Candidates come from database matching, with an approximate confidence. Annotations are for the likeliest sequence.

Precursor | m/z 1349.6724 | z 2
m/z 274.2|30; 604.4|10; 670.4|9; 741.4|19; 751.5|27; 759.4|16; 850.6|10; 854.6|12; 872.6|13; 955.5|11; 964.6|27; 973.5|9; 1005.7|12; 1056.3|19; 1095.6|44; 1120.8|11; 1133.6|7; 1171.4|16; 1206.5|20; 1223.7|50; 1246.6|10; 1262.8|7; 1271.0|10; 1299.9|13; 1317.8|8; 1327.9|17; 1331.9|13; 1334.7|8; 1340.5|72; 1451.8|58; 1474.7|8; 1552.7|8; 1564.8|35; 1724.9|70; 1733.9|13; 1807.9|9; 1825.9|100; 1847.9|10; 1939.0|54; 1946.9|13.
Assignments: 274.2 [y2+], 604.4 [y5+], 751.5 [y6+], 850.6 [y7+], 964.6 [y8+], 1095.6 [y9+], 1223.7 [y10+], 1451.8 [y12+], 1564.8 [y13+], 1724.9 [y14+], 1825.9 [y15+], 1939.0 [y16+], 1005.7 [y17++], 1056.3 [y18++], 1120.8 [y19++], 1171.4 [y20++], 1271.0 [y22++], 1299.9 [y23++], 759.4 [b8+], 872.6 [b9+], 973.5 [b10+], 1133.6 [b11+], 1246.6 [b12+], 1474.7 [b14+], 1733.9 [b16+], 1847.9 [b17+], 1946.9 [b18+], 1334.7 [y11-H2O+], 1807.9 [y15-H2O+], 670.4 [b7-H2O+], 741.4 [b8-H2O+], 854.6 [b9-H2O+], 955.5 [b10-H2O+], 1317.8 [a13+], 1206.5 [y21++ or y10-NH3+], 1340.5 [precursor-H2O++]
First choice: VGEATETALTC[Carbamidomethyl]LVEKMNVFNTDVR isolated at M+1
P(correct): 0.90
Modifications: carbamidomethylation on C11
Share of listed intensity explained: 95%
Bond coverage: 18 of 23
Measured neutral mass: 2697.330 Da (M+1 peak)
Stretches of unproven order: E3-A4, V13-E14, N20-D22, V23-R24

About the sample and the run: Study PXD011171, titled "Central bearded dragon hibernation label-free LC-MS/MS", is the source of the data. The sample material stems from Pogona vitticeps. The protease here was trypsin. The instrument used was Orbitrap Fusion Lumos. Fragment masses are of low resolution, good to about 0.5 m/z.